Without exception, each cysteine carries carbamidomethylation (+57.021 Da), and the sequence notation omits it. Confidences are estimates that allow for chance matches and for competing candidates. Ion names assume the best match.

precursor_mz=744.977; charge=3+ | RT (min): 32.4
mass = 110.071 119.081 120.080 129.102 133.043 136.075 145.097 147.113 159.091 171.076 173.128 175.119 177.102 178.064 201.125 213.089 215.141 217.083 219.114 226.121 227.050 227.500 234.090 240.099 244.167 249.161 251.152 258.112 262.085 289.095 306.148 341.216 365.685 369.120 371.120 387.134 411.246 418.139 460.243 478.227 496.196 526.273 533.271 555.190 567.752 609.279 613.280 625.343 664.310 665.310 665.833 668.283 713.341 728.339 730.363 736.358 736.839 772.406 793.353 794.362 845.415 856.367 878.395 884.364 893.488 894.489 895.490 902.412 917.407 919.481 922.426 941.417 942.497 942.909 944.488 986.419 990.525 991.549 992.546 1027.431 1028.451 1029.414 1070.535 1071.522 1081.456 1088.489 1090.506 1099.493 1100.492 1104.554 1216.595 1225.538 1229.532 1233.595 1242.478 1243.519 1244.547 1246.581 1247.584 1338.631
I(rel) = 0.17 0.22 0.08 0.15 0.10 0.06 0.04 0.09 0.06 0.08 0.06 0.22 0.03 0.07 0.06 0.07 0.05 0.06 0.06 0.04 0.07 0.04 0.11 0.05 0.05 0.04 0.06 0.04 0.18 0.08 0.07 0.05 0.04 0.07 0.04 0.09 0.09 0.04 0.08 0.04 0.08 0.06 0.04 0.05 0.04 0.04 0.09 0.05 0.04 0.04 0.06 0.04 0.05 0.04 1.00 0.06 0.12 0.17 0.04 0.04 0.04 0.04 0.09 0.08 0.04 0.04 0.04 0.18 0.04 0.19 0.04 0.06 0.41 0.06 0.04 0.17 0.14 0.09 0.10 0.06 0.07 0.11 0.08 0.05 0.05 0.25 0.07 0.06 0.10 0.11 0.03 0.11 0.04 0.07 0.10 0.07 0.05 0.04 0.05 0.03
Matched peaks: {"y1+ +R": 175.119, "y6+": 730.363, "y6++": 365.685, "y8+ +GD": 902.412, "y9+ +W": 1088.489, "y10+ +H": 1225.538, "y10++": 613.280, "y11+ +L": 1338.631, "y14++ +CQE": 878.395, "y15++ +E": 942.909, "y16++ +S": 986.419, "b2+ +TC": 262.085, "y6-NH3+": 713.341, "a2+": 234.090, "int. ECQ": 418.139, "int. HWGD": 496.196, "imm. H": 110.071, "imm. C(cam)": 133.043, "imm. W": 159.091}
Interpretation: TCSECQELHWGDPGLQCR (confident)
Calculated mass: 2231.9147 Da; Bond coverage: 9 of 17; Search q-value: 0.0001; Source protein: Laminin subunit beta-2 (LAMB2, E1BDK6); Order not shown by the fragments: T1-C2, C5-E7, G11-D12, P13-C17

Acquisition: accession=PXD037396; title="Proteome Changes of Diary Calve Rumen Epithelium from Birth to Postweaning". Organism of origin: Bos taurus. Sample details: strain: Holstein; material: rumen epithelium. Enzyme used for proteolysis: trypsin. Measured on Q Exactive HF (HCD).